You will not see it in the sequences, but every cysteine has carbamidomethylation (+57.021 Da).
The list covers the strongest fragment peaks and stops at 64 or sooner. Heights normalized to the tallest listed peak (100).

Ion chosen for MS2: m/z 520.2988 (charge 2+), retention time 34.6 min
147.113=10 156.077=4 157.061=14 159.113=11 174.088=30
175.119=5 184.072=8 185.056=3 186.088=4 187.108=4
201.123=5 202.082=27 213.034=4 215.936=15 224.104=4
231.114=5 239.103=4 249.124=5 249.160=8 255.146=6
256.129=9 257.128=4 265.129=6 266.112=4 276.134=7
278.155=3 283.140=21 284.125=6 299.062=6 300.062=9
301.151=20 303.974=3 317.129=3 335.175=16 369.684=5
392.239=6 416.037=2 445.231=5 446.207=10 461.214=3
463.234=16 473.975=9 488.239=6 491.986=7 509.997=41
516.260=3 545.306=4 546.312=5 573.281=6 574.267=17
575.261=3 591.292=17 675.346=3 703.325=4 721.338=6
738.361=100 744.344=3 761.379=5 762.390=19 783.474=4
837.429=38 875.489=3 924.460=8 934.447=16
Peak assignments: 175.119 y1 | 186.088 b2 | 257.128 b3 | 392.239 y7 2+ | 546.312 b6-H2O | 783.474 y7
Interpretation: GQAPPLVTTR
Confidence: 85%
Modifications: none; Molecular formula: C45H78N14O14; Calculated mass: 1038.5822 Da; Precursor mass error: +0.8 ppm; Share of listed intensity explained: 4%; Backbone bonds with an ion: 3 of 9; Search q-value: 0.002; Protein: SEC24 homolog C, COPII coat complex component (sec24c, A0A0R4IAZ9); Protein positions: 557-566; Species: Danio rerio

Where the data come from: The sample analysed here came from Danio rerio. Experimental condition: material: photoreceptor outer segments (retina); genotype: bbs1 knockout; time: adult, 5 months; extract: sucrose gradient enriched outer segments. The proteins underwent trypsin digestion. Instrument: Q Exactive HF, HCD.